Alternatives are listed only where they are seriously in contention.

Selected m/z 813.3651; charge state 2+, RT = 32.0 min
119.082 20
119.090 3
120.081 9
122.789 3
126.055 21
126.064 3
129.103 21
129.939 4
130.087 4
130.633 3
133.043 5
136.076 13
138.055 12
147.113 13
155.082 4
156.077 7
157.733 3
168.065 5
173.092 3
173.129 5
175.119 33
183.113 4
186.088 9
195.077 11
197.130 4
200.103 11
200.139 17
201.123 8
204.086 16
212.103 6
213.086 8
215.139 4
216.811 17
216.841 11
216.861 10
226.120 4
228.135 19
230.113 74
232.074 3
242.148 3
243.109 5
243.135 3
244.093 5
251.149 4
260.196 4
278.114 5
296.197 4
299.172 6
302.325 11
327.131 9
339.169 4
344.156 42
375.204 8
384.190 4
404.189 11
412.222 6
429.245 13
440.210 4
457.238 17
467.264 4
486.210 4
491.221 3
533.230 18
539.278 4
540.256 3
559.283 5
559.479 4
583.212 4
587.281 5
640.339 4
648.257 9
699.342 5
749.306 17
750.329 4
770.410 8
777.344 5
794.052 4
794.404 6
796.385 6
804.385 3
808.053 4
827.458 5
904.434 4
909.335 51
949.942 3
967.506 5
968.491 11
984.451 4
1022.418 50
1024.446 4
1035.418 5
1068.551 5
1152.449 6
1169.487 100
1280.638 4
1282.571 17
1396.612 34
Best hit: TQNIFLC(+57.02)TDENDR
How sure: very strong, 99%
Modifications: carbamidomethylation on C7; Formula: C66H104N20O26S; Bond coverage: 10 of 12; Species: Giardia duodenalis; Observed mass: 1624.716 Da; Order not shown by the fragments: T1-Q2, N11-D12
Peak annotations:
  120.081 F immonium
  133.043 C(cam) immonium
  175.119 y1
  200.139 int. NI-CO
  212.103 b2-H2O
  213.086 b2-NH3
  228.135 int. NI
  230.113 b2
  243.109 int. QN
  244.093 int. EN
  327.131 b3-NH3
  344.156 b3
  375.204 int. NIF
  404.189 y3
  429.245 a4
  440.210 b4-NH3
  457.238 b4
  533.230 y4
  587.281 b5-NH3
  648.257 y5
  749.306 y6
  909.335 y7
  1022.418 y8
  1169.487 y9
  1282.571 y10
  1396.612 y11

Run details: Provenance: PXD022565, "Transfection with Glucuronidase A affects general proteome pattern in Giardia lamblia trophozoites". The sample was prepared from Giardia duodenalis assemblage B. Recorded for this sample: strain: WBC6; material: trophozoites; genotype: wild type (untransfected); medium: modified TYI-S-33. Cleavage enzyme: trypsin. For these measurements the instrument was Q Exactive HF and fragmentation was done by HCD.